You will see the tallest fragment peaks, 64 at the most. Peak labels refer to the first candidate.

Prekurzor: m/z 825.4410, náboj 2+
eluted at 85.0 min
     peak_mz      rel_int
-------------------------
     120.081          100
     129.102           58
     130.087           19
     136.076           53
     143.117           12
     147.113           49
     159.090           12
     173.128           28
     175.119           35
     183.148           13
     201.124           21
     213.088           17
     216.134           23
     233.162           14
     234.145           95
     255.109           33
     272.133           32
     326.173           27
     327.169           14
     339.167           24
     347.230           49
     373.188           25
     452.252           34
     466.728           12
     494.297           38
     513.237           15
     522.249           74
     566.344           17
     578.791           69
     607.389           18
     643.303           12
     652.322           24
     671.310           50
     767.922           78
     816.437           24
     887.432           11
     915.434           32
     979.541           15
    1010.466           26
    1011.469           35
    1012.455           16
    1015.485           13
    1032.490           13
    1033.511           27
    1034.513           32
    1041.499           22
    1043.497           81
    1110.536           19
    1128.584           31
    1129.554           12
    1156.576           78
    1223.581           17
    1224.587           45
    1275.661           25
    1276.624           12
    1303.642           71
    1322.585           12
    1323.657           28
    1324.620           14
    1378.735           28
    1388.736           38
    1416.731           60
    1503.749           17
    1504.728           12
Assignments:
147.113 y1
234.145 y2
347.230 y3
494.297 y4
1378.735 y13
767.922 y14++
272.133 b2
671.310 b7
915.434 b9
1043.497 b10
522.249 b10++
1156.576 b11
578.791 b11++
1303.642 b12
652.322 b12++
1416.731 b13
1503.749 b14
129.102 y1-H2O
130.087 y1-NH3
216.134 y2-H2O
255.109 b2-NH3
513.237 b10-H2O++
887.432 a9
1128.584 a11
1388.736 a13
816.437 p-H2O++
173.128 int LS-CO
201.124 int LS
373.188 int PFQ
120.081 imm(F)
Proposed peptide: DRPASGSPFQLFLSK [99%]
Monoisotopic mass: 1648.8573 Da; Matched intensity: 66%; Cleavages seen: 9 of 14; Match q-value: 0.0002; Stretches of unproven order: P3-S7, P8-F9

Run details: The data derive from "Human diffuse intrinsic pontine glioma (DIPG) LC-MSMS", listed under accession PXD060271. The sample was taken from Homo sapiens. Digestion: trypsin. Run on Q Exactive HF, fragmented with HCD.